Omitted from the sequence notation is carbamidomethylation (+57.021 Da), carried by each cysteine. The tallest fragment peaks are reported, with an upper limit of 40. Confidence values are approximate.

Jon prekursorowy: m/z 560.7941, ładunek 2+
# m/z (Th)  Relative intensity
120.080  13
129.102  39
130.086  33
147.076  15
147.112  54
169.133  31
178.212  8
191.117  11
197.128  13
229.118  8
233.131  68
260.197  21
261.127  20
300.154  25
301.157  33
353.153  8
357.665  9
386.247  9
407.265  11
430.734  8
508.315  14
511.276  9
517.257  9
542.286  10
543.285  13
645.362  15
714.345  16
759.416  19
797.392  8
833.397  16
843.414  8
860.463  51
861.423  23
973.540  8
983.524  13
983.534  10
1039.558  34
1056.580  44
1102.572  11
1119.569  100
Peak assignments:
- 120.080: Imm-F
- 129.102: y(1)-H2O
- 130.086: y(1)-NH3
- 147.112: y(1)
- 197.128: b(2)-CH4SO
- 233.131: a(2)
- 260.197: y(2)
- 261.127: b(2)
- 357.665: b(6)++
- 407.265: y(3)
- 430.734: y(7)++
- 508.315: y(4)
- 759.416: y(6)
- 797.392: b(7)-CH4SO
- 860.463: y(7)
- 973.540: y(8)
Interpretation: M[+15.9949]LTNHTFIK
Estimated confidence: almost certain, 99%
Mods: oxidation on M1
Intensity explained: 45%
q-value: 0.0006
Residues the ladder does not order: N4-H5

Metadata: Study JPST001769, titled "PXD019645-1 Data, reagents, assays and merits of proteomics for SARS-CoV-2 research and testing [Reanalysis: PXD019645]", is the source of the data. Proteolysis: trypsin. The experiment used Orbitrap Fusion Lumos as its mass spectrometer.